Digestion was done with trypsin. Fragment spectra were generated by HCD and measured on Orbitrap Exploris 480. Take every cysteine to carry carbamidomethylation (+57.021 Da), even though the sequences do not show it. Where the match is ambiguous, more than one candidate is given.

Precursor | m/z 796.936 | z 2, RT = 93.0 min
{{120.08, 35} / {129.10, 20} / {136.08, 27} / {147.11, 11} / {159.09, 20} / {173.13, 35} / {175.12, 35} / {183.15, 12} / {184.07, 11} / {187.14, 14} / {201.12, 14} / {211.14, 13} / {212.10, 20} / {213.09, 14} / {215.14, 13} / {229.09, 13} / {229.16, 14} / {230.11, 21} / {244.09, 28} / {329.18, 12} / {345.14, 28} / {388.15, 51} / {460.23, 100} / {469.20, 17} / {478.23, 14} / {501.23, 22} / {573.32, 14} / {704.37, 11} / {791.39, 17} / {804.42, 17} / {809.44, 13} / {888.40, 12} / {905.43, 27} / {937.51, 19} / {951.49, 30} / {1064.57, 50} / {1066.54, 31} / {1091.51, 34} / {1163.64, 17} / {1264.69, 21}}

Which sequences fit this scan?
TVQTVLFNLVTSDR, probability 99%

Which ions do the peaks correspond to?
| m/z | ion |
|---|---|
| 175.12 | y1 |
| 478.23 | y4 |
| 804.42 | y7 |
| 951.49 | y8 |
| 1064.57 | y9 |
| 1163.64 | y10 |
| 1264.69 | y11 |
| 201.12 | b2 |
| 329.18 | b3 |
| 573.32 | y10-18^2+ |
| 173.13 | a2 |
| 120.08 | F immonium |

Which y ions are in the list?
y1, y4, y7, y8, y9, y10 and y11.

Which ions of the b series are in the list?
b2 and b3.

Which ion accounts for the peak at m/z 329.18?
The annotation at m/z 329.18 is b3, which stands for the first 3 residues (TVQ), charge 1+.

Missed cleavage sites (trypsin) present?
Missed sites: 0.